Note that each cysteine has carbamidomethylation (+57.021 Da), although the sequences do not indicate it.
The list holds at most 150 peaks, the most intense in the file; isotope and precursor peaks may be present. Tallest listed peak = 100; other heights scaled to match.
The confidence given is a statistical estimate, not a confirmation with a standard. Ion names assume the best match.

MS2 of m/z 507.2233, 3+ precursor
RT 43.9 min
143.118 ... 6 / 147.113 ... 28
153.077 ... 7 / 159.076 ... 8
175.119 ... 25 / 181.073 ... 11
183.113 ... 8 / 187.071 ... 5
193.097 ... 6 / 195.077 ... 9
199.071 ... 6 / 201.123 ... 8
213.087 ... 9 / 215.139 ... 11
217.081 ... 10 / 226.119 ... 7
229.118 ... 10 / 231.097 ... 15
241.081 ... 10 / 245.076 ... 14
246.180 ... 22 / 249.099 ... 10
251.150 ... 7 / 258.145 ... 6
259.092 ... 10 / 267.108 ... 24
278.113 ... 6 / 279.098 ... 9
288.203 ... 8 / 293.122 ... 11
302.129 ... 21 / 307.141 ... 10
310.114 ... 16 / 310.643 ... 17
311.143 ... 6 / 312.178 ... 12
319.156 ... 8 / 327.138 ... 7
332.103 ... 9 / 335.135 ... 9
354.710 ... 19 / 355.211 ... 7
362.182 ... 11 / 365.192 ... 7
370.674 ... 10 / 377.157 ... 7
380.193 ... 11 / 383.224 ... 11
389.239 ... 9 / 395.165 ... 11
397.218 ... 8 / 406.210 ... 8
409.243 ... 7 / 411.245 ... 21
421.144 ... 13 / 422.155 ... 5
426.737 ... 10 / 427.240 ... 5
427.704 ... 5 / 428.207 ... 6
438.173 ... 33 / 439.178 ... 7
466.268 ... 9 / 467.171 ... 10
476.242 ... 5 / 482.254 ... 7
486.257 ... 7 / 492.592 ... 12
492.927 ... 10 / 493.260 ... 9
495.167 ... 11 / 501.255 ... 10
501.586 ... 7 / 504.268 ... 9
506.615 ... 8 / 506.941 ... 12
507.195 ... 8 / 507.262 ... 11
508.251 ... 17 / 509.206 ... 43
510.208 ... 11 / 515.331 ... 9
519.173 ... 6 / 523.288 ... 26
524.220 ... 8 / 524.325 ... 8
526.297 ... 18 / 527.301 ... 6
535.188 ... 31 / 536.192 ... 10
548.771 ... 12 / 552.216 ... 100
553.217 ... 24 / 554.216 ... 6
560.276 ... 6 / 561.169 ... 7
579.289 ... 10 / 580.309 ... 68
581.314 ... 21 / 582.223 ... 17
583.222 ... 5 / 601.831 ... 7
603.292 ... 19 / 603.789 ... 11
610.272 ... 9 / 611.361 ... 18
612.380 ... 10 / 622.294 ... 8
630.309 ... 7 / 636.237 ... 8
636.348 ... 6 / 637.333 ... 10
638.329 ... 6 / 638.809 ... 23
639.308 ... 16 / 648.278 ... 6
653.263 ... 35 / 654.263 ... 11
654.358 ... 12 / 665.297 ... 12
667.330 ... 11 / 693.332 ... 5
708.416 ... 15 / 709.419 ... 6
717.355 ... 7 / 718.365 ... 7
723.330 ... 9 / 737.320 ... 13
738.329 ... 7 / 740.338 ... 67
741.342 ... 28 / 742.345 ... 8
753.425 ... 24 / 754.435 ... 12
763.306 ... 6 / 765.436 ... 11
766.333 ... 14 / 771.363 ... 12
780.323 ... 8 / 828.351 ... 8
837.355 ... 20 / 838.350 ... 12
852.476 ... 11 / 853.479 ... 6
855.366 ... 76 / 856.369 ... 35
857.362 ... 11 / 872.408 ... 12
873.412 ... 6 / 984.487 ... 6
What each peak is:
147.11: y1 +K
246.18: y2 +V
409.24: y3 +Y
466.27: y4 +G
523.29: y5 +G
580.31: y6 +G
740.34: y7 +C
370.67: y7(2+)
855.37: y8 +D
181.07: b1 +[Carbamyl]-H
310.11: b2 +E
438.17: b3 +Q
552.22: b4 +N
665.30: b5 +I
780.32: b6 +D
837.36: y8-18
421.14: b3-17
535.19: b4-17
648.28: b5-17
763.31: b6-17
153.08: a1
524.22: a4
278.11: internal GGY
332.10: internal CGGG
335.14: internal GGGY
439.18: b3 isotope
536.19: b4-17 isotope
553.22: b4 isotope
554.22: b4 2nd isotope
581.31: y6 isotope
741.34: y7 isotope
742.35: y7 2nd isotope
856.37: y8 isotope
First choice: [Carbamyl]-HEQNIDCGGGYVK
Match probability: 99%
Mods: carbamylation on the N-terminus
Calculated monoisotopic mass: 1518.6521 Da
Intensity explained: 37%
From protein: Calreticulin (CALR, P27797)
Location: 99-111
Organism: Homo sapiens
Residues the ladder does not order: none

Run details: Origin (species): Homo sapiens. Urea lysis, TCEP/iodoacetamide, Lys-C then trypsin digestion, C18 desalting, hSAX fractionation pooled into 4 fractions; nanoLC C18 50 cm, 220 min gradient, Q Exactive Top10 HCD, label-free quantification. Sample details: strain: NB4; material: cells; medium: RPMI-1640; method: label-free nanoLC-MS/MS, Q Exactive, Top10 HCD. The proteins had been digested by trypsin. Frag. method: HCD.